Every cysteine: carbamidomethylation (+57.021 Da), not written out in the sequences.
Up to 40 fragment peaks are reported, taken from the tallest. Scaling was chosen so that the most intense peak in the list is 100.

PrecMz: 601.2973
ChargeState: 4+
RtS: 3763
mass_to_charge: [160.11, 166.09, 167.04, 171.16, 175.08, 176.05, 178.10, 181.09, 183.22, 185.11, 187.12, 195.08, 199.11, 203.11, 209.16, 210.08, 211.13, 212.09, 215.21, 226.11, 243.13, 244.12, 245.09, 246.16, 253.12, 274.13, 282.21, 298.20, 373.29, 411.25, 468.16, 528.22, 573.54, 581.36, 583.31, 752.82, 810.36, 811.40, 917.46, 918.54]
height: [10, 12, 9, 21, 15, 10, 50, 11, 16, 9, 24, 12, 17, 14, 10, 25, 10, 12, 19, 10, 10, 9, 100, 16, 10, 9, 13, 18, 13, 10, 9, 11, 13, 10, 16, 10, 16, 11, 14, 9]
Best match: LPTTLELGHCIIHAENDDKPE
Match confidence: 90%
Alternatives: -
Modified residues: only the fixed ones; Monoisotopic mass: 2401.1584 Da; Cleavages seen: 3 of 20; Precursor neutral mass: 2401.160 Da; Termini: one end was not made by the enzyme
Peak annotations: a2 at 183.22; y3^2+ at 187.12; y2 at 245.09; y3 at 373.29; y8 at 917.46; y8 13C at 918.54

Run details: The protease used was trypsin. The fragments were produced by HCD. Fragment masses are of low resolution, good to about 0.5 m/z.